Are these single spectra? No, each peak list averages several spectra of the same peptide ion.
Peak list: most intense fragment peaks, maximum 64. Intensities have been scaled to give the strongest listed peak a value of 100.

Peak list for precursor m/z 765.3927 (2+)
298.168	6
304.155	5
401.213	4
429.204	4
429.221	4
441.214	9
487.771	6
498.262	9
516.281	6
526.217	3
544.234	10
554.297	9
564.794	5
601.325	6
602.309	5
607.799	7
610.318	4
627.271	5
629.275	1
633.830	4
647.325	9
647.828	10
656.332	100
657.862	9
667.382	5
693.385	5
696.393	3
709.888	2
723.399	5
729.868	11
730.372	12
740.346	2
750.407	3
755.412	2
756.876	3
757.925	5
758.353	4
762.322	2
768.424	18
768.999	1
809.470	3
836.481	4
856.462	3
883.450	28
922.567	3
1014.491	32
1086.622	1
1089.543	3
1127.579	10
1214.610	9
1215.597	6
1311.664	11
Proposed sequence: AFPSLMDTLLHER (prob. 99%)
Mods: none
Monoisotopic mass: 1528.7708 Da
Explained intensity: 77%
Cleavages seen: 11 of 12
Residues the ladder does not order: E12-R13
Fragment annotation: 298.168: internal PSL, 304.155: y2, 429.204: internal PSLM, 441.214: y3, 498.262: b5-H2O, 516.281: b5, 544.234: internal PSLMD, 554.297: y4, 607.799: y10++, 647.325: b6, 647.828: y11-NH3++, 656.332: y11++, 667.382: y5, 729.868: y12++, 730.372: y12++ iso1, 750.407: y6-H2O, 756.876: prec-NH3++, 762.322: b7, 768.424: y6, 883.450: y7, 1014.491: y8, 1089.543: b10, 1127.579: y9, 1214.610: y10, 1215.597: y10 iso1, 1311.664: y11

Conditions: Material from Zea mays was analysed. The data were collected using CID fragmentation.